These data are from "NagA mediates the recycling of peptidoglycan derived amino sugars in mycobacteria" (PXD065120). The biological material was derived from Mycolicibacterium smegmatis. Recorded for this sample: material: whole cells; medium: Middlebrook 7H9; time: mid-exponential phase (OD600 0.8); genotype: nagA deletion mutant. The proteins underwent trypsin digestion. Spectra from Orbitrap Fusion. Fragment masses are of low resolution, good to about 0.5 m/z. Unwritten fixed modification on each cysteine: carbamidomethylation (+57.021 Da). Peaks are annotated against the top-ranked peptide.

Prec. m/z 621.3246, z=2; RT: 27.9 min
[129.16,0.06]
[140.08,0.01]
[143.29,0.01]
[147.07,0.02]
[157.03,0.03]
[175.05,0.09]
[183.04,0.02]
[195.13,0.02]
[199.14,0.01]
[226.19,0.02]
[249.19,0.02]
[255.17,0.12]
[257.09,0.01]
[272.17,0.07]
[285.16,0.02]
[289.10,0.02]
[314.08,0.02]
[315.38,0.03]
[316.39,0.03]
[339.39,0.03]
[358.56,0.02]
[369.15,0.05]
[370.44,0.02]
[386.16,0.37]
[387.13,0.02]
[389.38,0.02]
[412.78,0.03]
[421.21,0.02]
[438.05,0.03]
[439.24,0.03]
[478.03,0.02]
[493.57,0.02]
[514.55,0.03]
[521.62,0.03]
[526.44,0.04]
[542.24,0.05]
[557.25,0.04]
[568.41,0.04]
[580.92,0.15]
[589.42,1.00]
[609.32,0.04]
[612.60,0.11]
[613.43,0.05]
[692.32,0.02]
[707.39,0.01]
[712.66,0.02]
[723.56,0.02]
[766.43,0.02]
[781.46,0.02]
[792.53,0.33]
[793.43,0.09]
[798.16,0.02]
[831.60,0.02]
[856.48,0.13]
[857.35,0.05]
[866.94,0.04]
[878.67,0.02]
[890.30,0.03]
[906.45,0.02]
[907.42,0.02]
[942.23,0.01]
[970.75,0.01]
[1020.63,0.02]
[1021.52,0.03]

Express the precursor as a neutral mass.
1240.635 Da. Working: subtract the proton mass 1.00728 from the m/z, then multiply by 2.

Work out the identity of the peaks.
175.05 [y1+ +R] | 272.17 [y2+ +P] | 856.48 [y7+] | 386.16 [b3+ +RND] | 857.35 [b7+] | 157.03 [y1-H2O+] | 255.17 [y2-NH3+] | 369.15 [b3-NH3+] | 129.16 [a1+] | 612.60 [prec-H2O++] | 387.13 [b3+ iso1]

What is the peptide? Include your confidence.
RNDPM[Oxidation]VQIPR - secure

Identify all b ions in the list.
b3 and b7.

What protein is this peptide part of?
Diacylglycerol acyltransferase/mycolyltransferase Ag85B (fbpB, A0QU51), residues 232 to 241.